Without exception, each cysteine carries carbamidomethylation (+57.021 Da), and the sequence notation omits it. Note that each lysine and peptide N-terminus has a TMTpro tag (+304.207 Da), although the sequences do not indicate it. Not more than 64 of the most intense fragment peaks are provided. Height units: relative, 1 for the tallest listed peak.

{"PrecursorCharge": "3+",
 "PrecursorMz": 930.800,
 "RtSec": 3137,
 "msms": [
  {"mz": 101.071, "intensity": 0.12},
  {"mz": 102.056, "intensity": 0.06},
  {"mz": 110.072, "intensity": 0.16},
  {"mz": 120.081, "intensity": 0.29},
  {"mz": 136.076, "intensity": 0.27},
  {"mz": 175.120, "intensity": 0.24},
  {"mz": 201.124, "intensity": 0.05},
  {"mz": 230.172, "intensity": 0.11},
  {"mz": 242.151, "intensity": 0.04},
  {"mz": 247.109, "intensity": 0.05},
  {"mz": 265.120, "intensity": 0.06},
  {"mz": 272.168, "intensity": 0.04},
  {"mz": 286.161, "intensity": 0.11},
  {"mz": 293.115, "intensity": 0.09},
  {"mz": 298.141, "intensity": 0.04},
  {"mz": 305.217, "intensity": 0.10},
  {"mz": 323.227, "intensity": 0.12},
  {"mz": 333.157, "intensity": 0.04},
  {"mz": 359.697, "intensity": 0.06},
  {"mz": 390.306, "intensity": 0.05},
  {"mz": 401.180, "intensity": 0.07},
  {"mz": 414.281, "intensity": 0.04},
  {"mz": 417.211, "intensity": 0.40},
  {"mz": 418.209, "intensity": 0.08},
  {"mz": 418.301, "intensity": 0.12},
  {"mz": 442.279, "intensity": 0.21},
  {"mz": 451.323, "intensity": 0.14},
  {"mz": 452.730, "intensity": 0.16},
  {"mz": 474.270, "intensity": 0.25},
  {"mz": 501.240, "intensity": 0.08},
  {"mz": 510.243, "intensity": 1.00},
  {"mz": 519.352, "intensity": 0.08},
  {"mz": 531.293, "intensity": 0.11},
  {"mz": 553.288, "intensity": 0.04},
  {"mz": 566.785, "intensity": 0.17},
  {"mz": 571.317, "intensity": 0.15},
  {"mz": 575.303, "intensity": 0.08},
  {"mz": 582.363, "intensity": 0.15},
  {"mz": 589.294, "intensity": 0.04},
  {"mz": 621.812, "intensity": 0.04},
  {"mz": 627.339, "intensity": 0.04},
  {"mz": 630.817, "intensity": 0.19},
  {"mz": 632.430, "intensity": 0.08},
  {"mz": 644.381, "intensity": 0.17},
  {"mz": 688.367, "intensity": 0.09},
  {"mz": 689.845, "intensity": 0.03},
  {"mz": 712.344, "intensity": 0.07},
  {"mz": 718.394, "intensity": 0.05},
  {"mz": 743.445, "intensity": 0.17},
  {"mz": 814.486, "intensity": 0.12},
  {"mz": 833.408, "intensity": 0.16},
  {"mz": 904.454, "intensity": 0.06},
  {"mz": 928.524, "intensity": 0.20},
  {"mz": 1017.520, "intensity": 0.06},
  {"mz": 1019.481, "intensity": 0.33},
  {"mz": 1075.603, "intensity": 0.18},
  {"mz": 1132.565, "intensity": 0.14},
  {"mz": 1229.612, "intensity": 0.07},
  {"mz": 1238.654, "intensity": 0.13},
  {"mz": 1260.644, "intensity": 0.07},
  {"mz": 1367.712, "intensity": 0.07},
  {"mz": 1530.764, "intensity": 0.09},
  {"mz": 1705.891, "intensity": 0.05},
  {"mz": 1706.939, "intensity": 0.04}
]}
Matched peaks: 175.120 -> y1 | 418.209 -> y3 | 531.293 -> y4 | 644.381 -> y5 | 743.445 -> y6 | 814.486 -> y7 | 928.524 -> y8 | 1075.603 -> y9 | 1238.654 -> y10 | 1367.712 -> y11 | 1530.764 -> y12 | 442.279 -> b1 | 571.317 -> b2 | 286.161 -> b2++ | 718.394 -> b3 | 359.697 -> b3++ | 833.408 -> b4 | 417.211 -> b4++ | 904.454 -> b5 | 452.730 -> b5++ | 1019.481 -> b6 | 510.243 -> b6++ | 1132.565 -> b7 | 566.785 -> b7++ | 1260.644 -> b8 | 630.817 -> b8++ | 712.344 -> b9++ | 401.180 -> y3-NH3 | 627.339 -> y5-NH3 | 501.240 -> b6-H2O++ | 621.812 -> b8-H2O++ | 414.281 -> a1 | 242.151 -> int LQ | 265.120 -> int YE-CO | 293.115 -> int YE | 333.157 -> int FNA | 101.071 -> imm(Q) | 102.056 -> imm(E) | 110.072 -> imm(H) | 120.081 -> imm(F) | 136.076 -> imm(Y) | 305.217 -> whole tag
Peptide matches: {"HEFDADLQYEYFNAVLINER": "99%"}
Formula: C121[13C]7H185N29[15N]2O39 | Share of listed intensity explained: 78% | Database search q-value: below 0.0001 | Protein match: Voltage-dependent calcium channel subunit alpha-2/delta-3 (Cacna2d3, Q9Z1L5) | Precursor neutral mass: 2789.378 Da | Order taken from the database: N18-E19

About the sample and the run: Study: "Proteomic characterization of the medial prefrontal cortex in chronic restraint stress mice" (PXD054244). The sample material stems from Mus musculus. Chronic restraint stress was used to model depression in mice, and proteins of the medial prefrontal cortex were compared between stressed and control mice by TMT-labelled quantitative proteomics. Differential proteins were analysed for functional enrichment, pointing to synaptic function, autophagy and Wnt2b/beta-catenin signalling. Experimental condition: material: medial prefrontal cortex. Proteolytic enzyme: trypsin. Instrument of acquisition: Orbitrap Fusion Lumos.